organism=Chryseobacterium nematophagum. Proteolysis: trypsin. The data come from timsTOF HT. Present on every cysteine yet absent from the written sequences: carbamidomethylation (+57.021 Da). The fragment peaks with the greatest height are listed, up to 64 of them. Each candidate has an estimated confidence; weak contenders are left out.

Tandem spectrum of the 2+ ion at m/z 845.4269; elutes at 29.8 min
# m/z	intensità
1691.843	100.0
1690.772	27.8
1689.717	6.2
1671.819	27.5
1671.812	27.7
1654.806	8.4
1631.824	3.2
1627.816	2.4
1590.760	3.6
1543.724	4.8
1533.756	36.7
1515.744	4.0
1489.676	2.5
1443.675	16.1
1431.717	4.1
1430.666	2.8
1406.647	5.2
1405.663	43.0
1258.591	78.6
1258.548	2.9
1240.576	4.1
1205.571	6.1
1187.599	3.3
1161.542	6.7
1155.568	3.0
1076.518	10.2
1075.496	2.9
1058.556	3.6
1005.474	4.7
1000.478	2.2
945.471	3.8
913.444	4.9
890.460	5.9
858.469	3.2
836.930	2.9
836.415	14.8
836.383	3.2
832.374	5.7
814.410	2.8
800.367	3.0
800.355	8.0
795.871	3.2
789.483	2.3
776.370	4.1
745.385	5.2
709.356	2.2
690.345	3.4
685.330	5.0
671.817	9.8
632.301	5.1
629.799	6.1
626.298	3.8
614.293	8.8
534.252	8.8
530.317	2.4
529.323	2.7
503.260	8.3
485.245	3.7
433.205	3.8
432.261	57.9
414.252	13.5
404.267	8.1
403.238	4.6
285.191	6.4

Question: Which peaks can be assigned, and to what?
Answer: y5+ at 503.260 | y6+ +E at 632.301 | y8+ +EA at 832.374 | y9+ +I at 945.471 | y11+ +SE at 1161.542 | y12+ +P at 1258.591 | y12++ at 629.799 | y13+ +F at 1405.663 | y14+ +K at 1533.756 | b3+ +GVK at 285.191 | b4+ +F at 432.261 | b5+ +P at 529.323 | b7+ +SE at 745.385 | b8+ +I at 858.469 | b10+ +EA at 1058.556 | b11+ +E at 1187.599 | b15+ at 1543.724 | y6-H2O+ at 614.293 | y7-H2O+ at 685.330 | y12-H2O+ at 1240.576 | y14-H2O+ at 1515.744 | b4-H2O+ at 414.252 | a4+ at 404.267 | precursor-H2O++ at 836.415

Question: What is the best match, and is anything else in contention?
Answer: GVKFPSEIEAEGNGQK (confidence 0.99)

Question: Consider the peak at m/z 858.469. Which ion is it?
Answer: m/z: 858.469 | Ion: b8+ | Description: the first 8 residues (GVKFPSEI), charge 1+